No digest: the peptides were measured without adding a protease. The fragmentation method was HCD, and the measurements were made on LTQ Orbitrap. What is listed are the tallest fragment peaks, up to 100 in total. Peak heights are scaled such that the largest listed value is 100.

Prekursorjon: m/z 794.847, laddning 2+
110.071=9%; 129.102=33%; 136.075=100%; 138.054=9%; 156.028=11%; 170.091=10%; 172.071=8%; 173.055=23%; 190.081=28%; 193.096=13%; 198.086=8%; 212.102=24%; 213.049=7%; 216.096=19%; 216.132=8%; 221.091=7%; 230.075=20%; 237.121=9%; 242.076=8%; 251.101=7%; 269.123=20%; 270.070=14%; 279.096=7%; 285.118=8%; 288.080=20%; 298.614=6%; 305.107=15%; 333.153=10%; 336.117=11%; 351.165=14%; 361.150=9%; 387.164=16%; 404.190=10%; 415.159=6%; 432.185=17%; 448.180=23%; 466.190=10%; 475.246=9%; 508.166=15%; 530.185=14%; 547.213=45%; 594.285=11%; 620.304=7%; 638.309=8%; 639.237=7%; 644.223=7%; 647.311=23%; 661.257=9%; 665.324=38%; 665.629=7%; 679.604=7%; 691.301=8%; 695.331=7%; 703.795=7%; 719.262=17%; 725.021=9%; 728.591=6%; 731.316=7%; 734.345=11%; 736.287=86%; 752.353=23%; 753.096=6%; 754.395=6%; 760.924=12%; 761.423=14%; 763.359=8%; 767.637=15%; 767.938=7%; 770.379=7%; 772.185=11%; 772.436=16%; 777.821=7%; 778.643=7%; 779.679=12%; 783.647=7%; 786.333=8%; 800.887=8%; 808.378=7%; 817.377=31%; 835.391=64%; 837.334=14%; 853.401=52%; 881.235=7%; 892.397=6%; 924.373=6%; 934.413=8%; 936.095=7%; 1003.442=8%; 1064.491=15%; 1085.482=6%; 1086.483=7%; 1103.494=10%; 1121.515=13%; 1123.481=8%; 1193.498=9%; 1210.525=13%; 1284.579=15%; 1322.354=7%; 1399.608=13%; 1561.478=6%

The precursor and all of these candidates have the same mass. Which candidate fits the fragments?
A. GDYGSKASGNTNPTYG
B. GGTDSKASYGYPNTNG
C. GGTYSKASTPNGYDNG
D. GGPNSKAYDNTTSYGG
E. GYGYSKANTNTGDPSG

Answer: C (GGTYSKASTPNGYDNG). Totals of matched b and y ions: 2 for A, 3 for B, 17 for C, 1 for D and 1 for E.

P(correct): 99%
Matched peaks: 190.081 y2 | 305.107 y3 | 639.237 y6 | 736.287 y7 | 837.334 y8 | 924.373 y9 | 1210.525 y12 | 216.096 b3 | 466.190 b5 | 594.285 b6 | 665.324 b7 | 752.353 b8 | 853.401 b9 | 1064.491 b11 | 1121.515 b12 | 1284.579 b13 | 1399.608 b14 | 172.071 y2-H2O | 173.055 y2-NH3 | 288.080 y3-NH3 | 508.166 y5-NH3 | 719.262 y7-NH3 | 1193.498 y12-NH3 | 198.086 b3-H2O | 361.150 b4-H2O | 448.180 b5-H2O | 647.311 b7-H2O | 734.345 b8-H2O | 835.391 b9-H2O | 1103.494 b12-H2O | 691.301 b14-H2O 2+ | 786.333 parent-NH3 2+ | 193.096 internal GY-CO | 212.102 internal PN | 216.132 internal SK | 221.091 internal GY | 230.075 internal DN | 251.101 internal YS | 269.123 internal PNG | 279.096 internal YD | 336.117 internal GYD | 432.185 internal PNGY | 547.213 internal PNGYD | 661.257 internal PNGYDN | 136.075 Y immonium